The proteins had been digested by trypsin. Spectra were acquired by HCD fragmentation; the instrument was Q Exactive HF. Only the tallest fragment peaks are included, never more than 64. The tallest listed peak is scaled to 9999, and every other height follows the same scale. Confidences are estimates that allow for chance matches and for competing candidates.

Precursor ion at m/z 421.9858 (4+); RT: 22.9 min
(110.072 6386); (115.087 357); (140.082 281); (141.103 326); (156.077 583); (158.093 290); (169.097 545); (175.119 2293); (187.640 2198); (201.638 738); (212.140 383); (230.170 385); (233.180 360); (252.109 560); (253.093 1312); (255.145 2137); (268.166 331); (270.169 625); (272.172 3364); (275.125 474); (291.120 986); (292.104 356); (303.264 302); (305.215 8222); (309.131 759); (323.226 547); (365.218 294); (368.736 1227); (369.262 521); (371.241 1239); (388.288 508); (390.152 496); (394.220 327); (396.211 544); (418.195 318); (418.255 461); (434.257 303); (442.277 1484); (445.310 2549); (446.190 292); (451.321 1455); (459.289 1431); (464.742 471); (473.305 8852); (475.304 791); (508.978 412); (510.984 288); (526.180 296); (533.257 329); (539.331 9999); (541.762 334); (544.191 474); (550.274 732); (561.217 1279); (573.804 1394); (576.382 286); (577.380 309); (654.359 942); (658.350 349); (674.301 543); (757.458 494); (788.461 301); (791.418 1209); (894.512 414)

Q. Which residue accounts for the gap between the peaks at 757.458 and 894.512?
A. Delta = 137.054; match: histidine (H) (residue mass 137.059).

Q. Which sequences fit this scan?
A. [TMTpro]-PALGNHHDPAVPR (secure, 99%)

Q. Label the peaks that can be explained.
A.
110.072 → imm H
141.103 → PA-CO internal
158.093 → y1-NH3
169.097 → PA internal
175.119 → y1
252.109 → NH internal
253.093 → HD internal
255.145 → y2-NH3
268.166 → PAV internal
270.169 → y5^2
272.172 → y2
275.125 → HH internal
305.215 → intact tag
309.131 → GNH internal
365.218 → PAVP internal
371.241 → y3
390.152 → HHD internal
396.211 → y7^2
442.277 → y4
445.310 → a2
446.190 → GNHH internal
464.742 → y8^2
473.305 → b2
539.331 → y5
541.762 → y10-NH3^2
550.274 → y10^2
573.804 → b8^2
654.359 → y6
757.458 → b5
791.418 → y7
894.512 → b6

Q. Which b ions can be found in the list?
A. b2, b5, b6 and b8.

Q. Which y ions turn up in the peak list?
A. y1, y2, y3, y4, y5, y6, y7, y8 and y10.

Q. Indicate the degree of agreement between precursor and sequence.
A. Since the calculated m/z is 421.9855, the error works out to +0.7 ppm.